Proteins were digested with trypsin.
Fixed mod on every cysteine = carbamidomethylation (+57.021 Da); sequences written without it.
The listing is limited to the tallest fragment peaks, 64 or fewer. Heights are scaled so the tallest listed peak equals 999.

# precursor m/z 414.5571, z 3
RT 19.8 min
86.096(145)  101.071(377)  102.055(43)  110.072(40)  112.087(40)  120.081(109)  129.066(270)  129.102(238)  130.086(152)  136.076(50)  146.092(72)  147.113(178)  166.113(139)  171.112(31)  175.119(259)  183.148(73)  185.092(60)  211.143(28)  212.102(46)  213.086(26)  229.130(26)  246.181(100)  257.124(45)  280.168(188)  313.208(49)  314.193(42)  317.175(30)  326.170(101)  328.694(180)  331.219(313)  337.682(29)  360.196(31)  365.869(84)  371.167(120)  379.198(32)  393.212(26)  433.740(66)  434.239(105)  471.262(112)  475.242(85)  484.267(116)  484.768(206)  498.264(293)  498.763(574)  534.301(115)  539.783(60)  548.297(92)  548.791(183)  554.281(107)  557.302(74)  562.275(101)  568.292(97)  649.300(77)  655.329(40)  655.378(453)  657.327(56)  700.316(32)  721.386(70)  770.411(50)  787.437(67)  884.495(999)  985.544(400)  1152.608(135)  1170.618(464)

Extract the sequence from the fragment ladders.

The precursor sits at m/z 414.5571 with charge 3+, so the neutral mass is 1240.649 Da.

We read the y series from the C-terminus, starting from water plus a proton (19.018):
y1 175.119: +156.101 = R
y2 331.219: +156.100 = R
y ion 787.437: +456.218 = an open gap
y ion 884.495: +97.058 = P
y ion 985.544: +101.049 = T
y ion 1170.618: +185.074 = possibly A + N, or G + Q
Difference between MH+ and the last y ion: 71.04 = A

b-ion ladder, read starting at the N-terminus, from a single proton (1.007):
b ion 129.066: +128.059 = possibly Q, or A + G
b ion 257.124: +128.058 = Q

Across the two ladders, b 129.066 to the complement of y 1170.618: 57.02 = G

Partial sequence: AGQTP[456.218 Da]RR.

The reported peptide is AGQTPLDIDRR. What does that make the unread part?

456.218: LDID, 456.222 by calculation
The whole peptide comes to 1240.652 Da, against 1240.649 measured.

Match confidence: 99%
Ions assigned: y7 884.50, y10 1170.62, y8 985.54, a2 101.07, y2 331.22, b2 129.07, y1 175.12, y4++ 280.17, y9-NH3++ 548.79, immonium L/I 86.10, y2++ 166.11, y10-H2O 1152.61, y8-H2O++ 484.27, int(PLDID) 554.28, y7-NH3++ 434.24, int(PLD) 326.17, y9-H2O++ 548.30, y9++ 557.30, int(PL-CO) 183.15, y6 787.44, y7-H2O++ 433.74, y5-NH3 657.33, y6-NH3 770.41, y2-H2O 313.21, b3 257.12, y2-NH3 314.19, immonium R-NH3 112.09, y5++ 337.68, int(PL) 211.14, a3 229.13
Likely interfering peptide: KYTLSSSNWR (3+), giving b3 393.21, y3 475.24, y4 562.28, y5 649.30